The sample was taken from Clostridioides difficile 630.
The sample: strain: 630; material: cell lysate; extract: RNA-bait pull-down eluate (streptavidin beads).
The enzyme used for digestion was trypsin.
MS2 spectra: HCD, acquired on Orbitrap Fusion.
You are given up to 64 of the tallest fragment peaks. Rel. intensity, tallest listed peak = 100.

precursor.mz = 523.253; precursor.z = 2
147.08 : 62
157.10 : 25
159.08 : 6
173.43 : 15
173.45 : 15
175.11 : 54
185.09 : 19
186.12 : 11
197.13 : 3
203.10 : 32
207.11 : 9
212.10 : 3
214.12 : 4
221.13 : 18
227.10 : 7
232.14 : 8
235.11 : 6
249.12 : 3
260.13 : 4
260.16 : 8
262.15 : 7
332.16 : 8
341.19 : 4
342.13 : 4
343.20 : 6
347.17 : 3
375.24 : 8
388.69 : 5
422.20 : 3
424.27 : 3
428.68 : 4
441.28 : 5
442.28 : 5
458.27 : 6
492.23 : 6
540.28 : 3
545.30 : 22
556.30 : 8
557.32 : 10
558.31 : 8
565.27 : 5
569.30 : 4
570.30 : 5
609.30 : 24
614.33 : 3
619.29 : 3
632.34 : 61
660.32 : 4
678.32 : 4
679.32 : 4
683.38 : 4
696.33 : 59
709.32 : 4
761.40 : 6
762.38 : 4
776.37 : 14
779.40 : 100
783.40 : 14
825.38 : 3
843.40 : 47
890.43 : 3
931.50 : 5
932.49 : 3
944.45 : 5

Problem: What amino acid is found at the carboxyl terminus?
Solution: Arginine, written R.

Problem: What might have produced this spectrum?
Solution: TTFSSM[Oxidation]LSR (0.99)

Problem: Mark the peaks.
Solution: 175.11 (a2), 185.09 (b2-H2O), 203.10 (b2), 262.15 (y2), 332.16 (b3-H2O), 375.24 (y3), 458.27 (y4-CH4SO), 545.30 (y5-CH4SO), 609.30 (y5), 632.34 (y6-CH4SO), 678.32 (y6-H2O), 696.33 (y6), 779.40 (y7-CH4SO), 843.40 (y7), 944.45 (y8)